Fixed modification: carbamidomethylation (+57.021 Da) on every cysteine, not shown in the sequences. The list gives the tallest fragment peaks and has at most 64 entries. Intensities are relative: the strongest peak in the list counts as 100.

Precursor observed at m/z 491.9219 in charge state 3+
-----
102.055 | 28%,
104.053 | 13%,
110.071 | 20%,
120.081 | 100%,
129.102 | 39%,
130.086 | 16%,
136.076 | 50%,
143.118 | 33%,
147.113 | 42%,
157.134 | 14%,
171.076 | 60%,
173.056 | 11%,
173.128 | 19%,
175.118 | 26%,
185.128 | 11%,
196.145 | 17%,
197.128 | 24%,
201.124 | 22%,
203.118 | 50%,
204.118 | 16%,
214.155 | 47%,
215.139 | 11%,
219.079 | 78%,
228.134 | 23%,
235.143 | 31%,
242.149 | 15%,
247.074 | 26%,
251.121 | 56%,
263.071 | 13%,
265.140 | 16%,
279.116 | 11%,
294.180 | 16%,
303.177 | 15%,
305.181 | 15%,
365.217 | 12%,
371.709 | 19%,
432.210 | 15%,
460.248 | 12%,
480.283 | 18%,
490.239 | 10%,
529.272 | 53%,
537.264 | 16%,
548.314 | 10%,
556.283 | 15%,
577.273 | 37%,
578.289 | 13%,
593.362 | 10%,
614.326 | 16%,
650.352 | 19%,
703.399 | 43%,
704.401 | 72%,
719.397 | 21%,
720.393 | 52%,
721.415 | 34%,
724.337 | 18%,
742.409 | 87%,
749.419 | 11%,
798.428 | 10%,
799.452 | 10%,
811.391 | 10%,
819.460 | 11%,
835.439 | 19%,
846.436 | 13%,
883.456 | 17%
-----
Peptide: AVFHFLTEPEQR
Probability correct: 90%
Alternative assignments: -
Modifications: none
Molecular formula: C68H100N18O19
Mass error: +1.8 ppm
Intensity explained: 18%
Backbone bonds with an ion: 3 of 11
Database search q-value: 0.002
Annotated peaks: imm. E at 102.055 | imm. H at 110.071 | imm. F at 120.081 | a2 at 143.118 | y1 at 175.118 | y4^2 at 265.140 | y2 at 303.177 | y4 at 529.272 | b7-H2O at 798.428
Likely also present: DMVQNHVLGDFAK [z=3] - y1 at 147.113 | b2 at 247.074 | y3 at 365.217 | y5 at 537.264 | y6 at 650.352 | y7 at 749.419

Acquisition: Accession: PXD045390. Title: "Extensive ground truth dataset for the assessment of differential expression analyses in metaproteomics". Proteins were subjected to digestion with trypsin. The peptide ions were fragmented by HCD; the mass spectrometer was Orbitrap Exploris 480.